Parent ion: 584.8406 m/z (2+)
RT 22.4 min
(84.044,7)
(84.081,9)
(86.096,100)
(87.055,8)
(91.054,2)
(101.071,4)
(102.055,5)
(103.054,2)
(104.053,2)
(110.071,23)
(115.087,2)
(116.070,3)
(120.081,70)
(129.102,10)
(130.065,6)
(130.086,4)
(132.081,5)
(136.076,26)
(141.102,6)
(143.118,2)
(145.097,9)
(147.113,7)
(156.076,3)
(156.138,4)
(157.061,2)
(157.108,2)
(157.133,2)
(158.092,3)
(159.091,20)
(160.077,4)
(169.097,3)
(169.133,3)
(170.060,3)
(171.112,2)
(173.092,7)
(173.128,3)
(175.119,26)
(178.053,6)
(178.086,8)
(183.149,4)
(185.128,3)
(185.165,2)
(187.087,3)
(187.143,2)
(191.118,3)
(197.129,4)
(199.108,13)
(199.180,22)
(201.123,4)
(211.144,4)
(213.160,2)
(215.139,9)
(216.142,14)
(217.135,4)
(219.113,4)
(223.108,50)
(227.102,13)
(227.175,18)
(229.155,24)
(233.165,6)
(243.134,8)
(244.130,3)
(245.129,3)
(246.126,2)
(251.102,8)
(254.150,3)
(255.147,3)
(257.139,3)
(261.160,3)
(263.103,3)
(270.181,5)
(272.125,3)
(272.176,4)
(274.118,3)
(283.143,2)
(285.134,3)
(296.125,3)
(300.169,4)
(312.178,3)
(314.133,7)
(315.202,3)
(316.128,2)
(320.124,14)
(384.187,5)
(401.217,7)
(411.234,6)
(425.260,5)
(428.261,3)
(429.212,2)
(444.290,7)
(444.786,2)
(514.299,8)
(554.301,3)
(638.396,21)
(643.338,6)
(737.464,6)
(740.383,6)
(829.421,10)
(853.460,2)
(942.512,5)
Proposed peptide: LLIWEIPER
How sure: high, 99%
Chemical formula: C56H89N13O14 | Matched intensity: 30% | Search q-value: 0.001 | Neutral mass: 1167.667 Da
Fragment assignments: 84.044 = immonium E-H2O; 86.096 = immonium L/I; 102.055 = immonium E; 157.108 = y1-H2O; 158.092 = y1-NH3; 159.091 = immonium W; 175.119 = y1; 199.180 = a2; 227.175 = b2; 384.187 = y3-NH3; 401.217 = y3; 429.212 = int. IWE; 514.299 = y4; 643.338 = y5; 829.421 = y6; 942.512 = y7

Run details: Enzymatic digestion was performed using trypsin. The instrument in this experiment was Q Exactive; ions were fragmented by HCD.